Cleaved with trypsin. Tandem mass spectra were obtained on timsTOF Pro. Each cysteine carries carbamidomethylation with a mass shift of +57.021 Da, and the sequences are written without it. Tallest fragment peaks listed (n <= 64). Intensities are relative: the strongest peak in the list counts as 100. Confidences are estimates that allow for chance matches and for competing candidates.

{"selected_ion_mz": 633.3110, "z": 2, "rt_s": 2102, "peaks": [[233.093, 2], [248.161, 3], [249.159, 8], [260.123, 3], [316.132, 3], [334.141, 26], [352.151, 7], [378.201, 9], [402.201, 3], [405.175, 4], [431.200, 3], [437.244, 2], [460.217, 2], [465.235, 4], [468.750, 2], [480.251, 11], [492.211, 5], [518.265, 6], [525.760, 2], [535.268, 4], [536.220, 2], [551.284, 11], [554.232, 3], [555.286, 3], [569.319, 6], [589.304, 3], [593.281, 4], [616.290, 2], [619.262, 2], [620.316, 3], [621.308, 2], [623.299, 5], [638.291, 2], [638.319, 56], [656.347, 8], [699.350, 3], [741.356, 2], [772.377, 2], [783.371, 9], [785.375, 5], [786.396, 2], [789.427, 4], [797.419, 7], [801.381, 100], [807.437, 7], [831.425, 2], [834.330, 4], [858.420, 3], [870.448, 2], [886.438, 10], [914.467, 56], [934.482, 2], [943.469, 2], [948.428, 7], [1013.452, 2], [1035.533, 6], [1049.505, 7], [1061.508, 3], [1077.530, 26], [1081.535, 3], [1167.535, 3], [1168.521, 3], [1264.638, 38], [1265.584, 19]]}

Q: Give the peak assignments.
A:
y2 +TK 248.16
y4 +TM 480.25
y5 +A 551.28
y6 +S 638.32
y7 +Y 801.38
y8 +L 914.47
y9 +Y 1077.53
b3 +STY 352.15
b4 +L 465.24
y7-H2O 783.37
b3-H2O 334.14
internal SAT 260.12
internal TYL 378.20

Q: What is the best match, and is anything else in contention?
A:
* STYLYSATMTK (firm, 99%)
Further peaks fit a co-eluting peptide: MVTHFVQEFK (2+, m/z 633.32): b5 616.29, y6 797.42, y7 934.48, y8 1035.53